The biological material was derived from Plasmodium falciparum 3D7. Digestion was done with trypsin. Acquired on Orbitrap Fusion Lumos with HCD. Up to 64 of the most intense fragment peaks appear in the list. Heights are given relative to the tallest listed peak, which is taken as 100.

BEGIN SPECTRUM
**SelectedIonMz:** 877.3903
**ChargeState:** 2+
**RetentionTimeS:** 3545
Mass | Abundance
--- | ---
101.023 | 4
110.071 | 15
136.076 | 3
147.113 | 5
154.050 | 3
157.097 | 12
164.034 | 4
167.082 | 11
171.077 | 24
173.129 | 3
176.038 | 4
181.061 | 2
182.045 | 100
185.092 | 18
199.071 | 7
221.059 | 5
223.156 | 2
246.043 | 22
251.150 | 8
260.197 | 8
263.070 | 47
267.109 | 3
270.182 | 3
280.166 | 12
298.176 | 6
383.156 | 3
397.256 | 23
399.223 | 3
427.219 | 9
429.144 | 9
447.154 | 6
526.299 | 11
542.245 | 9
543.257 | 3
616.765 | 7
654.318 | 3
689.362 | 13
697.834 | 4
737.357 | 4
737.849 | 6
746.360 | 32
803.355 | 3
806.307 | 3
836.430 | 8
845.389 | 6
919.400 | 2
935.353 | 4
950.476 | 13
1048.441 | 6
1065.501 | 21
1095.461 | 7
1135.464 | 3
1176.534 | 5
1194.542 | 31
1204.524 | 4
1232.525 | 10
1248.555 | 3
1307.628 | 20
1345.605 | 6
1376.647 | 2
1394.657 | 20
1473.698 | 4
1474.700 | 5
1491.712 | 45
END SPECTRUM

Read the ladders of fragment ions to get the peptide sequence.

Precursor m/z = 877.3903, charge = 2+, neutral mass = 1752.766 Da.

The y ions, taken from the C-terminus, build up from water plus a proton (19.018):
y1 147.113: +128.095 = K
y2 260.197: +113.084 = L/I
y3 397.256: +137.059 = H
y4 526.299: +129.043 = E
y5 689.362: +163.063 = Y
y6 836.430: +147.068 = F
y7 950.476: +114.046 = N
y8 1065.501: +115.025 = D
y9 1194.542: +129.041 = E
y10 1307.628: +113.086 = L/I
y11 1394.657: +87.029 = S
y12 1491.712: +97.055 = P
Interval from the last y ion to the full peptide (MH+): 262.06 = tentatively D + M(+15.99), or M + M, order unknown

b ions in order from the N-terminus, measured from a proton (1.007):
b2 263.070: +262.063 = tentatively D + M(+15.99), or M + M, order unknown
b4 447.154: +184.084 = tentatively P + S, order unknown

Putting the steps together: [262.063]PSLEDNFYEHLK. This is not a full sequence. L = Leu or Ile.

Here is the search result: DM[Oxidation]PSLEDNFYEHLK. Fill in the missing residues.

- DM[Oxidation]: calculated 262.062, observed 262.063
Calculated mass 1752.767 Da; observed 1752.766 Da.

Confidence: 99%
Explained peaks:
110.071 Imm-H
136.076 Imm-Y
147.113 y1+
157.097 internal PS-CO
167.082 internal PS-H2O
185.092 internal PS
199.071 b2-CH4SO+
223.156 internal HL-CO
251.150 internal HL
260.197 y2+
263.070 b2+
267.109 internal EH
280.166 internal PSL-H2O
298.176 internal PSL
383.156 b4-CH4SO+
397.256 y3+
427.219 internal PSLE
429.144 b4-H2O+
447.154 b4+
526.299 y4+
542.245 internal PSLED
543.257 internal YEHL
654.318 y10++
689.362 y5+
697.834 y11++
737.357 y12-H2O++
737.849 y12-NH3++
746.360 y12++
836.430 y6+
845.389 precursor-CH4SO++
950.476 y7+
1065.501 y8+
1176.534 y9-H2O+
1194.542 y9+
1307.628 y10+
1376.647 y11-H2O+
1394.657 y11+
1473.698 y12-H2O+
1474.700 y12-H2O+ iso1
1491.712 y12+